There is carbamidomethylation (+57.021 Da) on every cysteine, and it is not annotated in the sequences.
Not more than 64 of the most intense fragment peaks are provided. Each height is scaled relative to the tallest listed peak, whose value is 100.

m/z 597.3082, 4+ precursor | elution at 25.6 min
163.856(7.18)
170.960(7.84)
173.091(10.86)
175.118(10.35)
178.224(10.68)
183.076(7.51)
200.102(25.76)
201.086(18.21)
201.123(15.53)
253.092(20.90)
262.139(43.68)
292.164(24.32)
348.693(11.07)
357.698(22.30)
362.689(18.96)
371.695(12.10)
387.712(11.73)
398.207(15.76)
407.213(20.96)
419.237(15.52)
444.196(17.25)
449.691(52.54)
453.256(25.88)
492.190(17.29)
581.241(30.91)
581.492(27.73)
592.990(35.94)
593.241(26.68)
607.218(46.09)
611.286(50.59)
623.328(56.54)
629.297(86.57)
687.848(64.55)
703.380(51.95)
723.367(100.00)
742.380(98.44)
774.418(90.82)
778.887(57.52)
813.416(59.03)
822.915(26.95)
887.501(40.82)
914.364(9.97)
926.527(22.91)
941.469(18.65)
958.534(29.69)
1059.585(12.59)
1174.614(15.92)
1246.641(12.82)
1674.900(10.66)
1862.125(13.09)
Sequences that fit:
1. ARQEGSIAQAEADTAIASANQKR	0.99
Modified residues: none | Molecular formula: C96H164N34O37 | Theoretical neutral mass: 2385.1997 Da | Precursor mass error: +1.7 ppm | Share of listed intensity explained: 67% | Bond coverage: 13 of 22 | Source protein: Spfh domain/band 7 family protein, putative (MSMEG_1517, A0QSL1) | Taxon: Mycolicibacterium smegmatis | Neutral mass: 2385.204 Da
Peak labels: {"y14 2+": 723.367, "b7": 742.380, "y7": 774.418, "b6": 629.297, "y13 2+": 687.848, "b8": 813.416, "y15-NH3 2+": 778.887, "y12 2+": 623.328, "y6": 703.380, "b6-H2O": 611.286, "y8": 887.501, "y9": 958.534, "y16 2+": 822.915, "AQ internal": 200.102, "b8 2+": 407.213, "b7-H2O 2+": 362.689, "b9": 941.469, "AE internal": 201.086, "y11": 1174.614, "b8-H2O 2+": 398.207, "SI internal": 201.123, "y10": 1059.585, "b7 2+": 371.695, "y7 2+": 387.712, "TA internal": 173.091, "y1": 175.118, "AE-H2O internal": 183.076}

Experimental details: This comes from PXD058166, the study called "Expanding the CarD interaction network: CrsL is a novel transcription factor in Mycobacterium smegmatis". The sample originates from Mycolicibacterium smegmatis. The sample: material: cells; genotype: ApeB-FLAG; treatment: anhydrotetracycline induction; dose: 10 ng/mL anhydrotetracycline; time: stationary phase (24 h); medium: Middlebrook 7H9 with 0.2% glycerol and 0.05% Tween 80; extract: anti-FLAG immunoprecipitation eluate. The sample was digested using trypsin. Note that the data were acquired on Orbitrap Fusion Lumos with HCD fragmentation.